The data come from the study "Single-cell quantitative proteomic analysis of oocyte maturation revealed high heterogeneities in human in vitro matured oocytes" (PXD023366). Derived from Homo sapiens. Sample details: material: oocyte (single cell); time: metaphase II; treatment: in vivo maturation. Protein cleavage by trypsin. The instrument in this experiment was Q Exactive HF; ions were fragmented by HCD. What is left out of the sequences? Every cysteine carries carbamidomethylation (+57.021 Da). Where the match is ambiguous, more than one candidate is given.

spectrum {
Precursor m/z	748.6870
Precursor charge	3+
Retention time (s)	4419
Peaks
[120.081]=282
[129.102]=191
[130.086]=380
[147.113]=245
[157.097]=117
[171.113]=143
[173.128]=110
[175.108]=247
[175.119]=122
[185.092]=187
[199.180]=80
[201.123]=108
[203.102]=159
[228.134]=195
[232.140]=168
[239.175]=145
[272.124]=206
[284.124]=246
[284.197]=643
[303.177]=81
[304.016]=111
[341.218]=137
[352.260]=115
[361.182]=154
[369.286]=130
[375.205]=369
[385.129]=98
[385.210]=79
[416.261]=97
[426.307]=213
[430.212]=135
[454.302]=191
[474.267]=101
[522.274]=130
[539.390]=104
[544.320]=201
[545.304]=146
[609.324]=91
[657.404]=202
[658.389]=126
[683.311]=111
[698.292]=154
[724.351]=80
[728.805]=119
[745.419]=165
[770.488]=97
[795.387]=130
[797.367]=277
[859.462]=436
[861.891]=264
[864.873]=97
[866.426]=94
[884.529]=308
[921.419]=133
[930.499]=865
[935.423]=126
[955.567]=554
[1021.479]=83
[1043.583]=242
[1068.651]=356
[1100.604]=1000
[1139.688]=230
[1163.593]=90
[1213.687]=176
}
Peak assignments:
147.113 → y1
375.205 → y3
522.274 → y4
864.873 → y15^2
921.419 → y16^2
1021.479 → y18^2
203.102 → b2
129.102 → y1-H2O
130.086 → y1-NH3
185.092 → b2-H2O
272.124 → b3-H2O
385.210 → b4-H2O
175.108 → a2
120.081 → F immonium
Sequence: TTSLILDTPQAADLDEFPMK with a calcium ion in place of two protons (+37.947 Da); the site is not settled
Posterior probability: 40%
Other possibilities: -
Observed mass: 2243.039 Da